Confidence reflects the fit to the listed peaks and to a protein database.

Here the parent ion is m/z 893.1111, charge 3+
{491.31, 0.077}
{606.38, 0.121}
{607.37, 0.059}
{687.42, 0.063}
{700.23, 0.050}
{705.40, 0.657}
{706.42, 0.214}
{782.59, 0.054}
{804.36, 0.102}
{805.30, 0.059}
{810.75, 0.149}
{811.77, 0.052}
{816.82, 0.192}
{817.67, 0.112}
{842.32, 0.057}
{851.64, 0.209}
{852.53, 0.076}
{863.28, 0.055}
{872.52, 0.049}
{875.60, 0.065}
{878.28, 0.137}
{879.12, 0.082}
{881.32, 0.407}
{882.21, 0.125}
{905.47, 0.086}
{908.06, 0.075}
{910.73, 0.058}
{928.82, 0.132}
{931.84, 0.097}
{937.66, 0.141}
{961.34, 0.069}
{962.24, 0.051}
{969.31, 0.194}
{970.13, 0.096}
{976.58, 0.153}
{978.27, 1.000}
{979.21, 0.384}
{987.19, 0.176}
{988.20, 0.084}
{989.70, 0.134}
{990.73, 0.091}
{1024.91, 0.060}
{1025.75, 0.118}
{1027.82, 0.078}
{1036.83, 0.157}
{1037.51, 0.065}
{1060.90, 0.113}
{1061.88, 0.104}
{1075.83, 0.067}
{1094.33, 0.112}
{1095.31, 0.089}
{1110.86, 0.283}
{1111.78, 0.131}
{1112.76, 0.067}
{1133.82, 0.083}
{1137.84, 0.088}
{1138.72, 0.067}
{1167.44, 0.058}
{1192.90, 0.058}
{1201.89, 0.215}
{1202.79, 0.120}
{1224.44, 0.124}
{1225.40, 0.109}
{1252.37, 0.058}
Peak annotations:
491.31  y4
606.38  y5
705.40  y6
804.36  y7
905.47  y8
976.58  y9
1075.83  y10
782.59  y14++
910.73  y16++
989.70  y18++
1060.90  y20++
1224.44  y23++
816.82  y23+++
700.23  b7
851.64  b16++
937.66  b18++
987.19  b19++
1036.83  b20++
1094.33  b21++
1137.84  b22++
1201.89  b23++
1252.37  b24++
687.42  y6-H2O
978.27  b19-H2O++
607.37  y5 13C
706.42  y6 13C
805.30  y7 13C
Rank 1: ETPVMAASAQQGFHFVATVVDSQTR
Est. probability: 99%
Also possible: n/a
Molecular formula: C116H181N33O38S
Monoisotopic mass: 2676.2966 Da
Error: +5.6 ppm
Explained intensity: 52%
Observed mass: 2676.311 Da
Residues the ladder does not order: E1-T2, P3-M5, S8-A9, G12-F15

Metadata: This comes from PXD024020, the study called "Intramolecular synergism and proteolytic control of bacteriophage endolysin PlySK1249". Species in the dataset: Streptococcus agalactiae FSL S3-026 and Streptococcus dysgalactiae subsp. equisimilis SK1249. Digestion protease: trypsin. Fragment tolerance: 0.5 m/z.